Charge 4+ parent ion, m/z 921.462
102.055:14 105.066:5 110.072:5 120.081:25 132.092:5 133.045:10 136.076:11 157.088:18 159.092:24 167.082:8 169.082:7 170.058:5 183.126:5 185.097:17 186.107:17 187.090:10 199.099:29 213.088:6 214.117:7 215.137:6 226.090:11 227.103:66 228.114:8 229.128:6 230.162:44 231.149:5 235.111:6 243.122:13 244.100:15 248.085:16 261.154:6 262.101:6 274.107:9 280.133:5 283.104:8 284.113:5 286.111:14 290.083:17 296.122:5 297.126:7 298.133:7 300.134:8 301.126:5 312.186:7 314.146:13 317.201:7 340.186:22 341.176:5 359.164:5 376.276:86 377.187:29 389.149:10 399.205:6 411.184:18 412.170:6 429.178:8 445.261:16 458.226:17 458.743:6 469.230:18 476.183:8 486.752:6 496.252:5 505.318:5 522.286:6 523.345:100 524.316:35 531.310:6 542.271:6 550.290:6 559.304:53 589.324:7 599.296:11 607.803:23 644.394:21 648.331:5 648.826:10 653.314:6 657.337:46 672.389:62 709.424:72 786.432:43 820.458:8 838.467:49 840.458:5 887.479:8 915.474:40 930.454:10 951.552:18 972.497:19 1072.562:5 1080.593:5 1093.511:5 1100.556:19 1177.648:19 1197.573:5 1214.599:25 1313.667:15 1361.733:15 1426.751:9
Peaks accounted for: 102.055 (imm E), 120.081 (imm F), 133.045 (imm C(cam)), 159.092 (imm W), 214.117 (internal NV), 227.103 (internal EP), 290.083 (internal C[Carbamidomethyl]E), 317.201 (b1), 340.186 (internal PEI), 376.276 (y1), 389.149 (internal C[Carbamidomethyl]EV), 445.261 (b2), 469.230 (internal PEIE), 476.183 (internal SC[Carbamidomethyl]EV), 523.345 (y2), 531.310 (a3), 559.304 (b3), 589.324 (y7^2), 644.394 (a4), 653.314 (internal PSPEIE), 672.389 (b4), 709.424 (y3), 786.432 (b5), 820.458 (y4-H2O), 838.467 (y4), 887.479 (a6), 915.474 (b6), 951.552 (y5), 972.497 (b7), 1072.562 (a8), 1080.593 (y6), 1100.556 (b8), 1177.648 (y7), 1197.573 (b9-NH3), 1214.599 (b9), 1313.667 (b10), 1361.733 (y9), 1426.751 (b11)
Best hit: [TMT6plex]-SQNINEGQNVLFSC[Carbamidomethyl]EVSGEPSPEIEWFK[TMT6plex] (confident, 99%)
Matched intensity: 59%
From protein: Titin (Ttn, A2ASS6)
Neutral mass: 3681.819 Da

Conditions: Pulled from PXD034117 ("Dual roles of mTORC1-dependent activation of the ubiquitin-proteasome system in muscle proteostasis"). In terms of species, the sample is from Mus musculus. Recorded for this sample: material: skeletal muscle. Enzymatic digestion was performed using trypsin. Acquired on Q Exactive HF.